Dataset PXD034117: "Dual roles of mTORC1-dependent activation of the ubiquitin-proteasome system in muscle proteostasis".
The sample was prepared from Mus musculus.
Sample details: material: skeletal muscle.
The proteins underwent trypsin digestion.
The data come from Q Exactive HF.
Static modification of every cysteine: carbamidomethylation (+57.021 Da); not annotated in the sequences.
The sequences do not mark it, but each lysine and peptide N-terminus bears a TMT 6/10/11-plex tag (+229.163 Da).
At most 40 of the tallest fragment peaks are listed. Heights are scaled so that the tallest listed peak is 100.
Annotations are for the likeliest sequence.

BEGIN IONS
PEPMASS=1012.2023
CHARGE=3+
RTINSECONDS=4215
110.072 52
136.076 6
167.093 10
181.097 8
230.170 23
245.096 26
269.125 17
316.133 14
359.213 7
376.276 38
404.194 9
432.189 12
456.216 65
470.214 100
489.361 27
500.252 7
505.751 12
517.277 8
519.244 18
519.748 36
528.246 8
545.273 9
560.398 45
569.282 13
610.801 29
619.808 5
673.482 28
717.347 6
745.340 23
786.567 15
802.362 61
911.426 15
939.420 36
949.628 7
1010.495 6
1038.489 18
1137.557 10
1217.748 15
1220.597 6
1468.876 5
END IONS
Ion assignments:
y1 +K 376.276
y2 +I 489.361
y3 +A 560.398
y4 +I 673.482
y5 +L 786.567
y6 +Y 949.628
y9 +PGN 1217.748
b1 +E 359.213
b2 +C 519.244
b4 +PE 745.340
b5 +G 802.362
b6 +H 939.420
b6²⁺ 470.214
b7 +V 1038.489
b7²⁺ 519.748
b8 +V 1137.557
b8²⁺ 569.282
b9²⁺ +T 619.808
y12-CH4SO 1468.876
b9-H2O 1220.597
b9-H2O²⁺ 610.801
a4 717.347
a6 911.426
a7 1010.495
internal PM[Oxidation] 245.096
internal PGN 269.125
internal PM[Oxidation]A 316.133
internal PGNY 432.189
internal PGNYL 545.273
H immonium 110.072
Y immonium 136.076
intact tag 230.170
Ranking:
* ECPEGHVVTYTPM[Oxidation]APGNYLIAIK | 0.99
Precursor error: +4.7 ppm | Share of listed intensity explained: 85% | Bond coverage: 15 of 22 | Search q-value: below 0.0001 | Taxon: Mus musculus | Order not fixed by the main ion series: P3-E4, Y10-A14, P15-N17